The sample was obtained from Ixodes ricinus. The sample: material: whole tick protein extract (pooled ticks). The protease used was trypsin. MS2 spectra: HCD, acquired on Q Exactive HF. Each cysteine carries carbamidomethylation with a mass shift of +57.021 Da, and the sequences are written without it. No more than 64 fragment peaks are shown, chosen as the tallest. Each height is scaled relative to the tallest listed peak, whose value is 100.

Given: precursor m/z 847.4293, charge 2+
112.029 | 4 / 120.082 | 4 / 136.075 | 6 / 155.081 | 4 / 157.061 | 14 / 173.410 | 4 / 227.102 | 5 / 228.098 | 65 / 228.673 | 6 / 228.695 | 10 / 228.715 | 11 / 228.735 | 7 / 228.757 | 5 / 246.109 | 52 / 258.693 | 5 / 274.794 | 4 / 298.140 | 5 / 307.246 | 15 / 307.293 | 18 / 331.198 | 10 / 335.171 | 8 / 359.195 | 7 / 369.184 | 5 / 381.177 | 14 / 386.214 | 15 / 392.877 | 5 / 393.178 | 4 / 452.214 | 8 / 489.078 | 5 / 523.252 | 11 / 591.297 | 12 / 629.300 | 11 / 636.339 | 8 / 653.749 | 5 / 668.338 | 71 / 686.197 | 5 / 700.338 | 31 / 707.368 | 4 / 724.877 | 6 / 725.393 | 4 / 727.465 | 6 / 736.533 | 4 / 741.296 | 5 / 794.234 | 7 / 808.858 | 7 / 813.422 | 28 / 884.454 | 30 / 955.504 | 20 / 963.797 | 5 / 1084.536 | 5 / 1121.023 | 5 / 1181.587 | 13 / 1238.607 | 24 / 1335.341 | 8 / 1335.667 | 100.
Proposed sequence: SSALPGPEAAIANEPNR (prob. 0.99)
PTMs: none
Chemical formula: C71H116N22O26
Precursor error: +0.6 ppm
Cleavages seen: 11 of 16
Protein: Putative cuticular protein (A0A6B0V111)
Measured neutral mass: 1692.844 Da
Peak identities: 155.081 -> internal PG; 157.061 -> b2-H2O; 227.102 -> internal PE; 228.098 -> b3-H2O; 246.109 -> b3; 298.140 -> internal PEA; 331.198 -> a4; 359.195 -> b4; 369.184 -> y3-NH3; 381.177 -> internal PGPE; 386.214 -> y3; 452.214 -> internal PGPEA; 523.252 -> internal PGPEAA; 591.297 -> y11(2+); 629.300 -> y5; 668.338 -> y13(2+); 700.338 -> y6; 724.877 -> y14(2+); 813.422 -> y7; 884.454 -> y8; 955.504 -> y9; 1084.536 -> y10; 1181.587 -> y11; 1238.607 -> y12; 1335.667 -> y13